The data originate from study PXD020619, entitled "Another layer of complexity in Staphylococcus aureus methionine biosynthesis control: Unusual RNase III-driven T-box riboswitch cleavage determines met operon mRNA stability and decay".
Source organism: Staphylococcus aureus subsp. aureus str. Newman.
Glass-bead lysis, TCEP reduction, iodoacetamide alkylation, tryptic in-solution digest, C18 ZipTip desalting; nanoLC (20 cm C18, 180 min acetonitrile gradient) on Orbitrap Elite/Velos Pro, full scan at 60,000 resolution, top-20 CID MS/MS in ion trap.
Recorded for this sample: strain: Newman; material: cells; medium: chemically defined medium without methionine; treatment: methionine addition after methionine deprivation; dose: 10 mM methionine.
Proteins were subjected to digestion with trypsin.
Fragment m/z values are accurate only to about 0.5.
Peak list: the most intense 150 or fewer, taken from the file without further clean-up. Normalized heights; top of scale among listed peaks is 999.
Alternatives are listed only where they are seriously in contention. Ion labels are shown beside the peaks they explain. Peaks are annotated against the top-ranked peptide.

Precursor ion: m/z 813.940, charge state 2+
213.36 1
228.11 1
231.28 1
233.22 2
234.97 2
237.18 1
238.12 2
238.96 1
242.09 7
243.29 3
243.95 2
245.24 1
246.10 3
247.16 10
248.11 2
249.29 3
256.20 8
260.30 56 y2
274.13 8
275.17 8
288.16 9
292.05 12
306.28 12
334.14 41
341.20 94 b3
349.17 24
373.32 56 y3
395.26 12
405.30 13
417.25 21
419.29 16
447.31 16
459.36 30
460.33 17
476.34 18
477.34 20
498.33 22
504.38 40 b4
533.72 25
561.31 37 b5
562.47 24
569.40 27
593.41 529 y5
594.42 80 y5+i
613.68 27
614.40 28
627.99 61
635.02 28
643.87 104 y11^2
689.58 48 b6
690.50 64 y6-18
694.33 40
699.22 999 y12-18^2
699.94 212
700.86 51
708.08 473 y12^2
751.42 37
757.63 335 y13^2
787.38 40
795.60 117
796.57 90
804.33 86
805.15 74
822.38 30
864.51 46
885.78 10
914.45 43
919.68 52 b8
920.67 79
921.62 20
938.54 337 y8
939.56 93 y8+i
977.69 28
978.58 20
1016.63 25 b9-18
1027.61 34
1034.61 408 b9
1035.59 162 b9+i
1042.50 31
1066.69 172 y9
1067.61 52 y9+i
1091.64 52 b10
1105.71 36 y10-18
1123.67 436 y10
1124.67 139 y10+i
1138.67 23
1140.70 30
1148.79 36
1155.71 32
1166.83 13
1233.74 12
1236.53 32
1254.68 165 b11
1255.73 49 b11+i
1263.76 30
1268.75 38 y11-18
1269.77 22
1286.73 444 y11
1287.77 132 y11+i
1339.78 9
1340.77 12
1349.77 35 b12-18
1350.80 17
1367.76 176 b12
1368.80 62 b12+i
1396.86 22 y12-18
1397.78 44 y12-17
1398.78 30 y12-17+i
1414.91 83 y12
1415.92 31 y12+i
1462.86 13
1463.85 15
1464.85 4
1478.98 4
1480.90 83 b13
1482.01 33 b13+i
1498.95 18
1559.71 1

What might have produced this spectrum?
{"IVQYGKETDGYILK": "99%"}

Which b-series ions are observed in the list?
b3, b4, b5, b6, b8, b9, b10, b11, b12 and b13.

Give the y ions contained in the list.
y2, y3, y5, y8, y9, y10, y11, y12 and y13.